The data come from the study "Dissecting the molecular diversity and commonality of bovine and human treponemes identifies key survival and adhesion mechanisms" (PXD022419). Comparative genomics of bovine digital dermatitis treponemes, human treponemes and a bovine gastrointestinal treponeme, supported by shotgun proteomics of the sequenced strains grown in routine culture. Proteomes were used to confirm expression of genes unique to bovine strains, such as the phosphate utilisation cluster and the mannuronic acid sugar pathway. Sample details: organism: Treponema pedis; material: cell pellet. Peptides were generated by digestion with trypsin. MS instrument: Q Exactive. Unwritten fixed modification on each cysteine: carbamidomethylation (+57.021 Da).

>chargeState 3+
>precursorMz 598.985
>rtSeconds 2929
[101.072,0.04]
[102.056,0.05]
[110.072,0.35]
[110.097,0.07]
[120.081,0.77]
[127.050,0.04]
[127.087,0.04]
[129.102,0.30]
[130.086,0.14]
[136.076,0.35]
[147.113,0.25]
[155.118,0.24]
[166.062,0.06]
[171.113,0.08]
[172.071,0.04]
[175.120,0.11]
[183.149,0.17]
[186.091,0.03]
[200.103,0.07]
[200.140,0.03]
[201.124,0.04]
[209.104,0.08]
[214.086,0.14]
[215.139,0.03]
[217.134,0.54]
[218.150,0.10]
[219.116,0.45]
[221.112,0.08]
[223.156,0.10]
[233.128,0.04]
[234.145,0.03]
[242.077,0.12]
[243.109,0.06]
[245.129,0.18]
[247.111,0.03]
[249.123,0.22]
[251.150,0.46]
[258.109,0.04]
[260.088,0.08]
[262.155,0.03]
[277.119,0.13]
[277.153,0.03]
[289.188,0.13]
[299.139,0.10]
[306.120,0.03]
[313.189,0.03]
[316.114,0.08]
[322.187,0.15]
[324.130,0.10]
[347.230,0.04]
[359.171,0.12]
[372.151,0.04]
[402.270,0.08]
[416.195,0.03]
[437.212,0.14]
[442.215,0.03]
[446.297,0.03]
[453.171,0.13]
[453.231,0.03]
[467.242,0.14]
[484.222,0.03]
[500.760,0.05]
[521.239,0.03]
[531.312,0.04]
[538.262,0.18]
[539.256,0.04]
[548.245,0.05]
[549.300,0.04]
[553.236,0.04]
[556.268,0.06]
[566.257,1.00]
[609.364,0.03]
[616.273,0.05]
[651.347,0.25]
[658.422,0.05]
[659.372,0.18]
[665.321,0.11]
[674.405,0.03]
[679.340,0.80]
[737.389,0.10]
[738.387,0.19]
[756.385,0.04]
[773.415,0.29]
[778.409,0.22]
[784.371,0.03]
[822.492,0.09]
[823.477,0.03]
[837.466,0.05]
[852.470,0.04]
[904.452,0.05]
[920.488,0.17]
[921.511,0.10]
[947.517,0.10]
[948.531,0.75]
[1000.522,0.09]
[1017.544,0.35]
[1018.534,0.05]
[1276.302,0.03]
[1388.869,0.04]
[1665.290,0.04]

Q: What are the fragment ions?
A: b5 (566.257); b6 (679.340); immonium F (120.081); int(PF-CO) (217.134); b2 (251.150); immonium H (110.072); y10 (1017.544); y1-H2O (129.102); y8 (773.415); a6 (651.347); y1 (147.113); b7 (778.409); a5 (538.262); int(PF) (245.129); y7 (659.372); y9 (920.488); b3 (322.187); y1-NH3 (130.086); b4 (437.212); int(HADE) (453.171); y3 (289.188); int(PFN) (359.171); y14^2 (737.389); y2 (218.150); a2 (223.156); int(HAD) (324.130); int(HA) (209.104); int(ADE) (316.114); y4 (402.270); int(NGA) (243.109); immonium E (102.056); int(PFNGAE) (616.273); y10-NH3^2 (500.760); b5-H2O (548.245); int(GAE) (258.109); y2-NH3 (201.124); y8-NH3 (756.385); int(NG) (172.071); y5 (531.312); int(NGAE) (372.151); y2-H2O (200.140); int(PFNG) (416.195)

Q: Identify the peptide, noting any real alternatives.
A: LHADEIVPFNGAELAAK (prob. 0.99)

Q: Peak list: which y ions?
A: y1, y2, y3, y4, y5, y7, y8, y9, y10 and y14.

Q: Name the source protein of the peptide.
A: Imidazolonepropionase (hutI, S5ZYQ6, Treponema pedis), residues 235 to 251.

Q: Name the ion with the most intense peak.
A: Assignment for m/z 566.257: b5, i.e. the first 5 residues (LHADE), charge 1+.